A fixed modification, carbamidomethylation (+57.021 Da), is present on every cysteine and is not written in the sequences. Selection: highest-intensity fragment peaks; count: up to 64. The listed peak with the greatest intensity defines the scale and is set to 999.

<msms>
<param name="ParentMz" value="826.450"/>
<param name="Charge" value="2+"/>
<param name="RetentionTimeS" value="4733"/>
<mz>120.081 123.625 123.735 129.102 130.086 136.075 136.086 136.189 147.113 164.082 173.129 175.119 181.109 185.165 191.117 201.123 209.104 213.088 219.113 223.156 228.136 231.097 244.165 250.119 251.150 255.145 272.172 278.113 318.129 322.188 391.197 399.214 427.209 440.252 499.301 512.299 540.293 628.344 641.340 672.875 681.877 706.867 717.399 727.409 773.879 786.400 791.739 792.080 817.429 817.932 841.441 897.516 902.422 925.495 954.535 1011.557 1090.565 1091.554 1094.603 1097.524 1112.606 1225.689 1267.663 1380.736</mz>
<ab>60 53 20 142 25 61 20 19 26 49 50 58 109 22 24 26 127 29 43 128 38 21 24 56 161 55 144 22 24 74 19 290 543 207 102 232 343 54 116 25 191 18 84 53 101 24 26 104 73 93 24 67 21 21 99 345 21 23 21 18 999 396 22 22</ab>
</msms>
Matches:
1. AFAHITGGGLVENIPR	99%
Theoretical neutral mass: 1650.8842 Da; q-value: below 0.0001; Protein's organism: Nematostella vectensis; Precursor neutral mass: 1650.885 Da; Order not shown by the fragments: A1-F2, G9-L10, N13-I14
Marked peaks:
1112.606 → y11
427.209 → b4
1225.689 → y12
1011.557 → y10
540.293 → b5
399.214 → a4
512.299 → a5
440.252 → y8-H2O^2
681.877 → y13^2
251.150 → internal HI
272.172 → y2
223.156 → internal HI-CO
209.104 → internal AH
641.340 → b6
181.109 → internal AH-CO
499.301 → y4
954.535 → y9
817.932 → prec-NH3^2
717.399 → y14^2
322.188 → internal AHI
897.516 → y8
120.081 → immonium F
175.119 → y1
255.145 → y2-NH3
628.344 → y5
727.409 → y6
219.113 → b2
228.136 → internal NI
672.875 → y13-H2O^2
191.117 → a2
1380.736 → b14
925.495 → b10
1094.603 → y11-H2O

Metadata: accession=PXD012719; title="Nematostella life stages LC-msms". The sample was prepared from Nematostella vectensis. Digestion enzyme: trypsin. Spectra were recorded on Q Exactive using HCD fragmentation.